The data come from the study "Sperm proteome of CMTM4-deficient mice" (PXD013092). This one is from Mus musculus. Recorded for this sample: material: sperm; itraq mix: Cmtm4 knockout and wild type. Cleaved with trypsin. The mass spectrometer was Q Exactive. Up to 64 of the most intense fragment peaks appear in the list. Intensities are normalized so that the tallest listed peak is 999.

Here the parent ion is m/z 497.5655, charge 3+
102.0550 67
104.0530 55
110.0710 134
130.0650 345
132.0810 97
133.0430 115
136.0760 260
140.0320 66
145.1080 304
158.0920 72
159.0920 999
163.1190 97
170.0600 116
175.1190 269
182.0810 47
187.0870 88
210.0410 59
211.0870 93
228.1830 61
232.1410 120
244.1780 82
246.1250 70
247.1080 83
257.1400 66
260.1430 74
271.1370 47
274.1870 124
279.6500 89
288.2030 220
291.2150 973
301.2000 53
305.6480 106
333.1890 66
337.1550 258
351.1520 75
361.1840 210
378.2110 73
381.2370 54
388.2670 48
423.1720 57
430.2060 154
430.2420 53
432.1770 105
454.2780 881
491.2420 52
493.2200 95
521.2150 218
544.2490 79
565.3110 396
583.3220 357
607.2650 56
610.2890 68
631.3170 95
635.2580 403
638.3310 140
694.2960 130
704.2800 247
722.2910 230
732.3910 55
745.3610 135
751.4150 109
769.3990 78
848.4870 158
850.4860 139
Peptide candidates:
1. [+144.1021]-SEC[+57.0215]NSWEYK[+144.1021] [0.99]
Error: -0.3 ppm
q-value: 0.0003
Protein match: Beta-defensin 18 (Defb18, Q30KP5)
Residues: 48-56
Precursor neutral mass: 1489.675 Da
Residues whose order the peaks leave open: none
Marked peaks:
imm(E) 102.0550
imm(C(cam)) 133.0430
imm(Y) 136.0760
cleaved tag 145.1080
imm(W) 159.0920
b1 232.1410
y1-NH3 274.1870
y1 291.2150
a2 333.1890
b2 361.1840
y2 454.2780
a3 493.2200
b3 521.2150
y3-H2O 565.3110
y3 583.3220
a4 607.2650
b4 635.2580
a5 694.2960
b5-H2O 704.2800
b5 722.2910
y4 769.3990